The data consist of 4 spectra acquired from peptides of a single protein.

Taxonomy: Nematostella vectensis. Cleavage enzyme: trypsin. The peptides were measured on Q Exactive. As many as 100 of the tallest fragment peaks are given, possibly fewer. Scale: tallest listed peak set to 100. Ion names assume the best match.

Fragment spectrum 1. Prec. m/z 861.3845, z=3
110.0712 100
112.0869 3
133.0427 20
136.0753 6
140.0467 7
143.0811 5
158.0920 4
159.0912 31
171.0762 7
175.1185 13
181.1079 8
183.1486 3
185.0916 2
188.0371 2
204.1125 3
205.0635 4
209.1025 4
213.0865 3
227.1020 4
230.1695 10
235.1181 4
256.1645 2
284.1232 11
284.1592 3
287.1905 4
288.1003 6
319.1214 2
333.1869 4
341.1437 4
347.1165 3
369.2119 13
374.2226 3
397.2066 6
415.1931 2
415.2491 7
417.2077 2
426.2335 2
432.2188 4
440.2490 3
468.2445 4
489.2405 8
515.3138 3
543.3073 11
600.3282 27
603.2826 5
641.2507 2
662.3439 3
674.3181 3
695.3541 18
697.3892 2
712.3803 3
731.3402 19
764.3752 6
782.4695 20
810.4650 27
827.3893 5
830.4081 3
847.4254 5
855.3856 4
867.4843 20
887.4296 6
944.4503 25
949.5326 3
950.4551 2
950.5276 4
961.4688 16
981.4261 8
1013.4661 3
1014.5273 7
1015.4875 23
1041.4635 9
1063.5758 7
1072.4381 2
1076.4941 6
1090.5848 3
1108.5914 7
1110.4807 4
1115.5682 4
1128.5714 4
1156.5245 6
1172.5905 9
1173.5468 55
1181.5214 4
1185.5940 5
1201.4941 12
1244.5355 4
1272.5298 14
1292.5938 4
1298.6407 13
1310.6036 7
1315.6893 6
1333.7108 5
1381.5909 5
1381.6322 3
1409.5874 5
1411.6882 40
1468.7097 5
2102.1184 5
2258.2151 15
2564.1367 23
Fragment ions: 110.0712 imm(H) | 112.0869 imm(R-NH3) | 133.0427 imm(C(cam)) | 136.0753 imm(Y) | 158.0920 y1-NH3 | 159.0912 imm(W) | 175.1185 y1 | 230.1695 intact tag | 287.1905 b1 | 333.1869 y3 | 374.2226 b2 | 417.2077 y4-NH3 | 641.2507 PDNGQE internal | 662.3439 y6 | 695.3541 b5 | 827.3893 a6 | 847.4254 y8 | 855.3856 b6 | 961.4688 y9 | 1013.4661 a7 | 1041.4635 b7 | 1076.4941 y10 | 1156.5245 y11-NH3 | 1173.5468 y11 | 1201.4941 b8 | 1244.5355 a9 | 1272.5298 b9 | 1292.5938 y12-H2O | 1310.6036 y12 | 1381.5909 a10 | 1381.6322 y13 | 1409.5874 b10
Match: [TMT6plex]-GSTGYC[Carbamidomethyl]WC[Carbamidomethyl]AHPDNGQEVTGTR, probability 0.99

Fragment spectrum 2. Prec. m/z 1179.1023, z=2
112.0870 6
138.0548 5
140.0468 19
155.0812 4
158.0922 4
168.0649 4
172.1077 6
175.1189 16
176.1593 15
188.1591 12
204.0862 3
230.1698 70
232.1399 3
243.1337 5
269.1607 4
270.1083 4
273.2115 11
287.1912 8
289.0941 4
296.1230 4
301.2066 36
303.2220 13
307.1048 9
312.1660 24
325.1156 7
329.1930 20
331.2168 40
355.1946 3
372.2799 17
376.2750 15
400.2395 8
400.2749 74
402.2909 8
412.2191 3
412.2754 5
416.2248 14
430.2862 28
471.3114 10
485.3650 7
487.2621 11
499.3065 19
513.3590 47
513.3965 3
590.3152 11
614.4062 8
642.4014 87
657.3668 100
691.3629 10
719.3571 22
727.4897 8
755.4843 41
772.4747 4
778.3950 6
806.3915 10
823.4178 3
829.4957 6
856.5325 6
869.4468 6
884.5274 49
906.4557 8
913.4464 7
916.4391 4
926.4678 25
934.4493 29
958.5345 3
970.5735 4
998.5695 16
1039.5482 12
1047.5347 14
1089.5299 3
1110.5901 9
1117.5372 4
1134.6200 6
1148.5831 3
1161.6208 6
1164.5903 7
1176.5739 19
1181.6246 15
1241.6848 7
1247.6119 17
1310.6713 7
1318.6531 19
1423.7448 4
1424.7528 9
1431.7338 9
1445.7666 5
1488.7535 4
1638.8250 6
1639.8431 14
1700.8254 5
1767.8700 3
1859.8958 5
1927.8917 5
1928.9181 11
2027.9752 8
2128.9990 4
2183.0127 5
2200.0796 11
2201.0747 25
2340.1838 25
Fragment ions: 112.0870 imm(R-NH3) | 158.0922 y1-NH3 | 175.1189 y1 | 230.1698 intact tag | 232.1399 y2 | 270.1083 GPD internal | 303.2220 a1 | 312.1660 y3-NH3 | 329.1930 y3 | 331.2168 b1 | 402.2909 a2 | 412.2754 b2-H2O | 416.2248 y4 | 430.2862 b2 | 487.2621 y5 | 590.3152 b3 | 657.3668 y7 | 691.3629 a4 | 719.3571 b4 | 778.3950 a5 | 806.3915 b5 | 869.4468 y9 | 906.4557 a6 | 916.4391 b6-H2O | 926.4678 y10 | 934.4493 b6 | 1039.5482 y11 | 1047.5347 b7 | 1110.5901 y12 | 1148.5831 a8 | 1164.5903 y13-NH3 | 1176.5739 b8 | 1181.6246 y13 | 1247.6119 b9 | 1310.6713 y14 | 1318.6531 b10 | 1423.7448 y15 | 1431.7338 b11 | 1488.7535 b12 | 1700.8254 b14 | 1767.8700 y18
Match: [TMT6plex]-TVC[Carbamidomethyl]Q[Deamidated]SQLEAALGPDGIASPGR, probability 0.99

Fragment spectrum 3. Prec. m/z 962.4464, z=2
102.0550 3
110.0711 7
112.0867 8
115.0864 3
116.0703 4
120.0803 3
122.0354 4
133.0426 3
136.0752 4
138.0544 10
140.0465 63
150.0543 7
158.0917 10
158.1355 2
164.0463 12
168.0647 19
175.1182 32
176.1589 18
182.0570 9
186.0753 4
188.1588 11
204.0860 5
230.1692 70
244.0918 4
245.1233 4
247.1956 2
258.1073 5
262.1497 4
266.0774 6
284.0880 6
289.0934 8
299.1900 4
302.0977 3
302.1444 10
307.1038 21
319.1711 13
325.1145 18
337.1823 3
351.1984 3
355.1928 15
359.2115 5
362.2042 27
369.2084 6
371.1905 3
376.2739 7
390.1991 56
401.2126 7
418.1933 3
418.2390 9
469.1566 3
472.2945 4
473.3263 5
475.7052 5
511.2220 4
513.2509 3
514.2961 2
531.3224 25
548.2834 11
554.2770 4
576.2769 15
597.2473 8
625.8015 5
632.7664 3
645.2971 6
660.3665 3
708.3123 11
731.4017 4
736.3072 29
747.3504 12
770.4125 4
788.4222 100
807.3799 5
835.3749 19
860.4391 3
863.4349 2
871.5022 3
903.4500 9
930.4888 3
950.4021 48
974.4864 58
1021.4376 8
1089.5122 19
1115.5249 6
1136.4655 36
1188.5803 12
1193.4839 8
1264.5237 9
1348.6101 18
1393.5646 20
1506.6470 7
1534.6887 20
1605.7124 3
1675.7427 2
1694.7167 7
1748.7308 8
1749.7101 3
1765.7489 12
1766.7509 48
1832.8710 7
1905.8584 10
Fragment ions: 102.0550 imm(E) | 112.0867 imm(R-NH3) | 133.0426 imm(C(cam)) | 158.0917 y1-NH3 | 175.1182 y1 | 230.1692 intact tag | 244.0918 ADG internal | 245.1233 y2-NH3 | 258.1073 GAE internal | 262.1497 y2 | 302.0977 DAD internal | 302.1444 y3-NH3 | 319.1711 y3 | 362.2042 a1 | 371.1905 GAEL internal | 390.1991 b1 | 401.2126 y4-NH3 | 418.2390 y4 | 514.2961 y5-NH3 | 531.3224 y5 | 548.2834 a2 | 576.2769 b2 | 660.3665 y6 | 708.3123 a3 | 731.4017 y7 | 736.3072 b3 | 770.4125 y8-H2O | 788.4222 y8 | 807.3799 a4 | 835.3749 b4 | 903.4500 y9 | 950.4021 b5 | 974.4864 y10 | 1021.4376 b6 | 1089.5122 y11 | 1136.4655 b7 | 1188.5803 y12 | 1193.4839 b8 | 1264.5237 b9 | 1348.6101 y13 | 1393.5646 b10 | 1506.6470 b11 | 1534.6887 y14 | 1605.7124 b12
Match: [TMT6plex]-C[Carbamidomethyl]WC[Carbamidomethyl]VDADGAELVGSR, probability 0.99

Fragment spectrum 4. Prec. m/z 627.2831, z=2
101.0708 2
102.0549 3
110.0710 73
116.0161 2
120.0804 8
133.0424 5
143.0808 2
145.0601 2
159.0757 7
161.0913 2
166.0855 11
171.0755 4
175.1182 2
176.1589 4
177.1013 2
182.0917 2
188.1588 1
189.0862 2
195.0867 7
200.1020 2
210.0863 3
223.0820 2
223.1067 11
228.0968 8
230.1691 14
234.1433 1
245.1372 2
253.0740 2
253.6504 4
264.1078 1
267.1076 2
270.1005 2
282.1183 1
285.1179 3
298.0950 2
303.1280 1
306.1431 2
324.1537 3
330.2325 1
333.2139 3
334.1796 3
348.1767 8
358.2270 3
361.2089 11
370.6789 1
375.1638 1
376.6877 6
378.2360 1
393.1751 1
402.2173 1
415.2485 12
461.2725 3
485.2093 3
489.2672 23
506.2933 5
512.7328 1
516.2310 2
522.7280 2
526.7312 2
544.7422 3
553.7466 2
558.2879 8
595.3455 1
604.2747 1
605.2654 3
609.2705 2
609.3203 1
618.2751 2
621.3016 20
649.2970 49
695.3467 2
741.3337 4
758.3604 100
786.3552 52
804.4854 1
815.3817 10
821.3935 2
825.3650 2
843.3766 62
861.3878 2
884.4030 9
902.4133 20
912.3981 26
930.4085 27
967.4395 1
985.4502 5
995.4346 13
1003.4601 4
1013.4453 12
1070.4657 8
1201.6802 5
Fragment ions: 101.0708 imm(Q) | 110.0710 imm(H) | 120.0804 imm(F) | 133.0424 imm(C(cam)) | 145.0601 GS internal | 159.0757 TG internal | 161.0913 ST-CO internal | 166.0855 y1 | 171.0755 ST-H2O internal | 189.0862 ST internal | 195.0867 HG internal | 223.1067 y2 | 230.1691 intact tag | 264.1078 HGS-H2O internal | 270.1005 C[Carbamidomethyl]H-CO internal | 282.1183 HGS internal | 298.0950 C[Carbamidomethyl]H internal | 303.1280 GSTG internal | 306.1431 y3-H2O | 324.1537 y3 | 333.2139 a1 | 361.2089 b1 | 393.1751 y4-H2O | 461.2725 a2 | 489.2672 b2 | 516.2310 b7²⁺ | 544.7422 b8²⁺ | 605.2654 y6 | 618.2751 p-H2O²⁺ | 621.3016 a3 | 649.2970 b3 | 758.3604 a4 | 786.3552 b4 | 815.3817 a5 | 825.3650 b5-H2O | 843.3766 b5 | 902.4133 a6 | 912.3981 b6-H2O | 930.4085 b6 | 1013.4453 b7-H2O | 1070.4657 b8-H2O
Match: [TMT6plex]-MQC[Carbamidomethyl]HGSTGF, probability 0.99

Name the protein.
Thyroglobulin type-1 domain-containing protein (NEMVEDRAFT_v1g113598, A7SCV6).

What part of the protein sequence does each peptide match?
TVCQSQLEAALGPDGIASPGR (55-75), GSTGYCWCAHPDNGQEVTGTR (93-113), MQCHGSTGF (157-165), CWCVDADGAELVGSR (166-180).

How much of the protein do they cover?
In residues: 66 of 194, or 34%.